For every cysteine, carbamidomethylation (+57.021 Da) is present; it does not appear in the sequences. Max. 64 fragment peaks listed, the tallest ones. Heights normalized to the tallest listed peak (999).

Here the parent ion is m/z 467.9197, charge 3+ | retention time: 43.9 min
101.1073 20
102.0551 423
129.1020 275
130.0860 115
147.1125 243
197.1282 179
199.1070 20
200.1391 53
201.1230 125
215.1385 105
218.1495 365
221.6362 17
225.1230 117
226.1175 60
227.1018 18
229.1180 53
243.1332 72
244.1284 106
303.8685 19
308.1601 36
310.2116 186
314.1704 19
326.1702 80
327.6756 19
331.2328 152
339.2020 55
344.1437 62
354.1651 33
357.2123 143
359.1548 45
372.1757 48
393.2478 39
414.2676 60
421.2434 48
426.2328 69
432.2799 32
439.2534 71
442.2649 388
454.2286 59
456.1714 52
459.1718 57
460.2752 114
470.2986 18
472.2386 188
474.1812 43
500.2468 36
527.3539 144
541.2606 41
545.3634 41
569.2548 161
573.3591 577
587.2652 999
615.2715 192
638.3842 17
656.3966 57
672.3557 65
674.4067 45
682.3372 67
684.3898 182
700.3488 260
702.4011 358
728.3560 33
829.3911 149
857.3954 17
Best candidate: KDIDDLELT[Formyl]LAK, strong
Modifications: formylation on T9
Calculated mass: 1400.7399 Da
Precursor mass error: -1.9 ppm
Share of listed intensity explained: 79%
Bond coverage: 10 of 11
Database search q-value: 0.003
Measured neutral mass: 1400.737 Da
Order taken from the database: K1-D2
What each peak is:
m/z 147.1125: y1
m/z 218.1495: y2
m/z 331.2328: y3
m/z 460.2752: y4
m/z 573.3591: y5
m/z 702.4011: y6
m/z 244.1284: b2
m/z 357.2123: b3
m/z 472.2386: b4
m/z 587.2652: b5
m/z 700.3488: b6
m/z 829.3911: b7
m/z 129.1020: y1-H2O
m/z 130.0860: y1-NH3
m/z 200.1391: y2-H2O
m/z 201.1230: y2-NH3
m/z 442.2649: y4-H2O
m/z 221.6362: y4-H2O²⁺
m/z 684.3898: y6-H2O
m/z 226.1175: b2-H2O
m/z 227.1018: b2-NH3
m/z 339.2020: b3-H2O
m/z 454.2286: b4-H2O
m/z 569.2548: b5-H2O
m/z 682.3372: b6-H2O
m/z 101.1073: a1
m/z 672.3557: a6
m/z 215.1385: int LE-CO
m/z 225.1230: int LE-H2O
m/z 229.1180: int DI
m/z 243.1332: int LE
m/z 314.1704: int T[Formyl]LA
m/z 344.1437: int DID
m/z 354.1651: int ELT[Formyl]-H2O
m/z 372.1757: int ELT[Formyl]
m/z 459.1718: int DIDD
m/z 102.0551: imm E

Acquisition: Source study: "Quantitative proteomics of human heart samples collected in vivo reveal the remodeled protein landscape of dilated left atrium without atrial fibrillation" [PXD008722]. The sample originates from Homo sapiens. Experimental condition: material: right atrium biopsy; clinical group: mitral valve regurgitation; fraction: 12. The protein sample was treated with trypsin for digestion. Mass spectrometer Q Exactive, fragmentation HCD.